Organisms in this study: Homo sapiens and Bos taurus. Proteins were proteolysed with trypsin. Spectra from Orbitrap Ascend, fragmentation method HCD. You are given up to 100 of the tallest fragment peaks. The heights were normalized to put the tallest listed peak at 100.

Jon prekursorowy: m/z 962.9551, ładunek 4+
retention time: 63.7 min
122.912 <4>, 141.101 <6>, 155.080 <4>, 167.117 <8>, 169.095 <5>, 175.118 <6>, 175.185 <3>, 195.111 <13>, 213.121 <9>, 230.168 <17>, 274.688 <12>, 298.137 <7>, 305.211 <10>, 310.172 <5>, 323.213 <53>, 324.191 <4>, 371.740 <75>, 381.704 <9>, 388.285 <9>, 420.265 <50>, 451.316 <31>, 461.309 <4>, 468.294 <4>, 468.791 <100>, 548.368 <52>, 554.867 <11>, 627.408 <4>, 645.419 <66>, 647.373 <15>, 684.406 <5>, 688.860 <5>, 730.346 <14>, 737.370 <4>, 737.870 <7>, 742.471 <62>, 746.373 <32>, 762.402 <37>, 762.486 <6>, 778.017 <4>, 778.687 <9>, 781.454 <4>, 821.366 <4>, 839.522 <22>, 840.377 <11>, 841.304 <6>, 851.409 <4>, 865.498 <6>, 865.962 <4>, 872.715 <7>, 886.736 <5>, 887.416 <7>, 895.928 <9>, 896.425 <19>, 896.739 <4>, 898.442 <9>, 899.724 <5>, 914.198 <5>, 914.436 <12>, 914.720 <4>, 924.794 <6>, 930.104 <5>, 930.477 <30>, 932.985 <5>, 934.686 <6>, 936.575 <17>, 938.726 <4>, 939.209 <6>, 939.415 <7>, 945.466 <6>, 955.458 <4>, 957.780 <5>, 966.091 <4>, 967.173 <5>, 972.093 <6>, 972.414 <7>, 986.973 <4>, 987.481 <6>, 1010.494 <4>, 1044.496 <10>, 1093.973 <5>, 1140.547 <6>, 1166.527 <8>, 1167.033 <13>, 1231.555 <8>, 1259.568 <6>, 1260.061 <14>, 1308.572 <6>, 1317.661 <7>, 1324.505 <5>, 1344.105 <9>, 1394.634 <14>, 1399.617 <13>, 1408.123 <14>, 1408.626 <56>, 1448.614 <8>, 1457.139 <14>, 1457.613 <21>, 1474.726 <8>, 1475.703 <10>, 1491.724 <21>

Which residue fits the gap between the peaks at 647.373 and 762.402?
The residue matching the gap of 115.029 is aspartate (D), residue mass 115.027.

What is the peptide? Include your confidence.
[TMTpro]-RADDFPVRDDPSDVT[Phospho]DEDEGPAEPPPPPK[TMTpro] - 95%

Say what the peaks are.
451.316  y1
548.368  y2
274.688  y2(2+)
645.419  y3
323.213  y3(2+)
742.471  y4
371.740  y4(2+)
839.522  y5
420.265  y5(2+)
936.575  y6
468.791  y6(2+)
461.309  b1
647.373  b3
324.191  b3(2+)
762.402  b4
381.704  b4(2+)
688.860  b9(2+)
1491.724  b10
746.373  b10(2+)
895.928  b13(2+)
945.466  b14(2+)
627.408  y3-H2O
1474.726  b10-NH3
737.370  b10-H2O(2+)
887.416  b13-NH3(2+)
986.973  b15-H3PO4(2+)
1044.496  b16-H3PO4(2+)
1166.527  b18-H3PO4(2+)
1259.568  b20-H3PO4(2+)
1408.123  b23-H3PO4(2+)
1448.614  b23-NH3(2+)
141.101  int. PA-CO
155.080  int. GP
167.117  int. PP-CO
169.095  int. PA
195.111  int. PP
298.137  int. PAE
305.211  whole tag
987.481  b15-H3PO4(2+) 13C
1167.033  b18-H3PO4(2+) 13C
1260.061  b20-H3PO4(2+) 13C